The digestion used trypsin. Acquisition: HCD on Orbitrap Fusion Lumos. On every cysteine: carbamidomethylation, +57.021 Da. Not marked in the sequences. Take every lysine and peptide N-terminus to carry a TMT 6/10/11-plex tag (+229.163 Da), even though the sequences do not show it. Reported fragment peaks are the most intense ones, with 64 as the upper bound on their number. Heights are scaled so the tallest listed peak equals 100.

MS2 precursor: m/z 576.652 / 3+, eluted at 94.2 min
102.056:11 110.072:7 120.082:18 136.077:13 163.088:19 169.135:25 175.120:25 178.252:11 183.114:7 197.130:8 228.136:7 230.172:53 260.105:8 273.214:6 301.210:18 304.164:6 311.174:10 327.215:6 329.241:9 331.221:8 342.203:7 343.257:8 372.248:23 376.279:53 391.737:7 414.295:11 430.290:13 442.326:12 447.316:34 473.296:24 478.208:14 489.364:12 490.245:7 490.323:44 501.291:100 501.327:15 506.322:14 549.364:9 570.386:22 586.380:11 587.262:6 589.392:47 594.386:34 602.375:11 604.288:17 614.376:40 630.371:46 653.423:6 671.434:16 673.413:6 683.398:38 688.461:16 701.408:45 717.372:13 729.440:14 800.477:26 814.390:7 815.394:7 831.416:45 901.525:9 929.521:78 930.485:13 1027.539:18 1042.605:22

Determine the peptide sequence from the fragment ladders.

Precursor (3+) at m/z 576.652: neutral mass 1726.934 Da.

For the y series, read from the C-terminus and start from water plus a proton (19.018):
y1 175.120: +156.102 = R
y2 304.164: +129.044 = E
y3 490.245: +186.081 = W
y4 604.288: +114.043 = N
y5 717.372: +113.084 = L/I
y6 831.416: +114.044 = N
y7 930.485: +99.069 = V
y8 1027.539: +97.054 = P
The whole peptide (MH+) lies 700.40 above the last y ion, matching residues not identified by this step

The b-ion series, read from the N-terminus, with a start of 1.007 (one proton):
b1 301.210: +300.203 = A with the terminal +229.16
b2 372.248: +71.038 = A
b3 501.291: +129.043 = E
b4 614.376: +113.085 = L/I
b5 701.408: +87.032 = S

Matched to AAEISPVNLNWER, 1726.921 Da calc. The ladders do not distinguish L from I.

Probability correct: 99%
Annotation: imm E 102.056, y1 175.120, tag ion 230.172, a1 273.214, b1 301.210, y2 304.164, int(PVN) 311.174, b2 372.248, a3 473.296, y3 490.245, b3 501.291, a4 586.380, y4-NH3 587.262, y4 604.288, b4 614.376, a5 673.413, b5-H2O 683.398, b5 701.408, y5 717.372, y6-NH3 814.390, y6-NH3 iso1 815.394, y6 831.416, y7 930.485, y8 1027.539